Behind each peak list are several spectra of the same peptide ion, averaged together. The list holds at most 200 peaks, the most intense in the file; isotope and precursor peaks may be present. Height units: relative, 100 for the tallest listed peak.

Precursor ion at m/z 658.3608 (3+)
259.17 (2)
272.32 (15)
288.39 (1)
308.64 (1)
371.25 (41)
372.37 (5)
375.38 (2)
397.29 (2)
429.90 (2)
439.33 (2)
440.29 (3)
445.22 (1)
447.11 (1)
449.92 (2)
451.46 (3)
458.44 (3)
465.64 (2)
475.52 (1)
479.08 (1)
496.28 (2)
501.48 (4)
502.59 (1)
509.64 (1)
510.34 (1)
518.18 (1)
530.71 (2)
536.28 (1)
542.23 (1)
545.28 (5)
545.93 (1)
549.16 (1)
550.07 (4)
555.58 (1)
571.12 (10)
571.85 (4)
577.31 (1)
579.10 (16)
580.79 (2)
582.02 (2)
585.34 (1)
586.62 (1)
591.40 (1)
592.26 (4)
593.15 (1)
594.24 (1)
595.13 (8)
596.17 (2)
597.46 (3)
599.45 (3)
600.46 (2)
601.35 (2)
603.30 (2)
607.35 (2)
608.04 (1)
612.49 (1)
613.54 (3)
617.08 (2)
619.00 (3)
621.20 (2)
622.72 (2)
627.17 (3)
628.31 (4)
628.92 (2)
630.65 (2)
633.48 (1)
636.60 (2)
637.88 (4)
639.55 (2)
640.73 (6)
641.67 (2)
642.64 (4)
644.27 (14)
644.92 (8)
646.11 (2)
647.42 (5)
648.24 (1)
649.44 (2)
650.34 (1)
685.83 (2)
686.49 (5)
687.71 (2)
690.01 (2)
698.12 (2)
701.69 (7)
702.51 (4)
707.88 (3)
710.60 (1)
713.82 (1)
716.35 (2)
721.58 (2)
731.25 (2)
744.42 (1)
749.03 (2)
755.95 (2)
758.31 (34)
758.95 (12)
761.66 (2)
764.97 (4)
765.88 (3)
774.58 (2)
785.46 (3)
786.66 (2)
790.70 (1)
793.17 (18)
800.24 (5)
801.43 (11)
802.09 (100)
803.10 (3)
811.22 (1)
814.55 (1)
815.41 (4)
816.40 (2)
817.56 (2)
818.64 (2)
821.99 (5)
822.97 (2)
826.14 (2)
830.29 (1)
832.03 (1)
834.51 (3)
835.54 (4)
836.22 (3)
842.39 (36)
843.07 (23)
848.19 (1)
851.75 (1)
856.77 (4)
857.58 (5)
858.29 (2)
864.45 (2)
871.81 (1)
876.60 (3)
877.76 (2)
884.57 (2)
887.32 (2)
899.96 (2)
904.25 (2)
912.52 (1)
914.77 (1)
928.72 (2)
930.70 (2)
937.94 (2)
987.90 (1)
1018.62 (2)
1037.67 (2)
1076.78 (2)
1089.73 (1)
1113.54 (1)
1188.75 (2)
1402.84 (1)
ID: [iTRAQ8plex]-C[Carbamidomethyl]PDIEVAVVDISVPR, 90%
Chemical formula: C79[13C]7H145N22[15N]O27S
Calculated mass: 1972.0606 Da
Matched intensity: 45%
Backbone bonds with an ion: 8 of 14
From protein: UDP-glucose 6-dehydrogenase 4 (UGD4, Q9FM01)
Protein positions: 24-38
Organism: Arabidopsis thaliana
Ions assigned:
| m/z | ion |
|---|---|
| 272.32 | y2 |
| 371.25 | y3 |
| 372.37 | y3 isotope |
| 440.29 | y4-H2O |
| 458.44 | y4 |
| 571.12 | y5 |
| 644.27 | b9^2+ |
| 686.49 | y6 |
| 758.31 | b11^2+ |
| 785.46 | y7 |
| 793.17 | b12-H2O^2+ |
| 802.09 | b12^2+ |
| 842.39 | b13-H2O^2+ |
| 884.57 | y8 |
| 1018.62 | b6 |
| 1188.75 | b8 |

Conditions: Species of origin: Arabidopsis thaliana. Fragmentation was done with CID. Fragment masses are of low resolution, good to about 0.5 m/z.